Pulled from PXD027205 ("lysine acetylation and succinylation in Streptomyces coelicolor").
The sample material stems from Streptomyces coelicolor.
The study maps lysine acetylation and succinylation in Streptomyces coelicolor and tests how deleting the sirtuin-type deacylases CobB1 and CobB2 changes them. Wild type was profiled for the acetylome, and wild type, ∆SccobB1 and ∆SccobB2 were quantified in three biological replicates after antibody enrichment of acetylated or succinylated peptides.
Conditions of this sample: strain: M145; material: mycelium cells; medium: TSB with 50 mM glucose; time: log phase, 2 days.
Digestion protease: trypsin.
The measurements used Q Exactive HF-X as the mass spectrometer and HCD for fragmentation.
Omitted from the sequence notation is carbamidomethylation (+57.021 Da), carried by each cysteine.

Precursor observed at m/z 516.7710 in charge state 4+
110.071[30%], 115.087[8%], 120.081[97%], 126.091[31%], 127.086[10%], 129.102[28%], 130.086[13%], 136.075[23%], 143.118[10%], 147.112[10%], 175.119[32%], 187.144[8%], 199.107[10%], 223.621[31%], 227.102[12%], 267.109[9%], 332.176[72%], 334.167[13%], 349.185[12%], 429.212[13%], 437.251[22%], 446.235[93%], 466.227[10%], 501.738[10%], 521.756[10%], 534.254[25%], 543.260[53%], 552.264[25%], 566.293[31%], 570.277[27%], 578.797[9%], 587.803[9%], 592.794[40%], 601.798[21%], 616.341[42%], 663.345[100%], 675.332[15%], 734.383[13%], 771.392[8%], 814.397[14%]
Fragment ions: {"175.119": "y1 +R", "349.185": "y3 +SS", "446.235": "y4 +P", "223.621": "y4^2", "616.341": "y6 +VA", "267.109": "b2 +EH", "466.227": "b8^2", "501.738": "b9^2 +A", "552.264": "b10^2 +T", "601.798": "b11^2 +V", "675.332": "b12^2 +F", "429.212": "y4-17", "543.260": "b10-18^2", "592.794": "b11-18^2", "110.071": "Imm-H", "120.081": "Imm-F"}
Peptide call: EHADK[+43.0058]HGLATVFVVAPSSR 0.75
Measured neutral mass: 2063.055 Da